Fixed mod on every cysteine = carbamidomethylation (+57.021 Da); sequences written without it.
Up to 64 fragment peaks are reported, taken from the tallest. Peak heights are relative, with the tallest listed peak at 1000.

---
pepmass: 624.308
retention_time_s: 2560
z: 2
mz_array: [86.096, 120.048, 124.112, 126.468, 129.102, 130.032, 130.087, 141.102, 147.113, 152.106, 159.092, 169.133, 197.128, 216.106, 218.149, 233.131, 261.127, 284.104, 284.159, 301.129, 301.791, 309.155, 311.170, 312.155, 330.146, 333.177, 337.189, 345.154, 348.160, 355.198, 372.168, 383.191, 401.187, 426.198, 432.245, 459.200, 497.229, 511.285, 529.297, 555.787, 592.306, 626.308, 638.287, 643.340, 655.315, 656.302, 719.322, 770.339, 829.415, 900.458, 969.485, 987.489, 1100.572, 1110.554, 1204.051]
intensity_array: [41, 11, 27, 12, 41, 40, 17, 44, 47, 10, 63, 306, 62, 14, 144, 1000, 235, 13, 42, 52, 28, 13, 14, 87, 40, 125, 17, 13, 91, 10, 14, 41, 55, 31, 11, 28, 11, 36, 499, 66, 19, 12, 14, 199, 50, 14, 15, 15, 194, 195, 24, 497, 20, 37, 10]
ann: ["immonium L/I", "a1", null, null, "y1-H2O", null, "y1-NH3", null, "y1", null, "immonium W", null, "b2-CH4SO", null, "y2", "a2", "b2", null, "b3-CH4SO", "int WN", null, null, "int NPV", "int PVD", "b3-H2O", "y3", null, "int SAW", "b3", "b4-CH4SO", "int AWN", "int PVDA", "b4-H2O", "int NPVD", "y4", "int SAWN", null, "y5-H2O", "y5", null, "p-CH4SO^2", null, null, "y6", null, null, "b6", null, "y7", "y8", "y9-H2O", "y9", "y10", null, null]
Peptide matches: {"M(ox)ISAWNPVDAK": "near certain, 99%"}
Theoretical neutral mass: 1246.6016 Da
Explained intensity: 84%
Cleavages seen: 10 of 10
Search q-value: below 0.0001
Organism: Sordaria macrospora
Measured neutral mass: 1246.601 Da
Order taken from the database: none

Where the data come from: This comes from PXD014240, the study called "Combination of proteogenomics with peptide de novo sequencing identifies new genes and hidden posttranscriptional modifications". Species: Sordaria macrospora. The sample: strain: R19027 (wild type); genotype: wild type; genome: PRJNA391581; material: mycelium; time: 7 days; medium: BMM liquid medium; method: trypsin digestion, pH 8. The sample was digested using trypsin.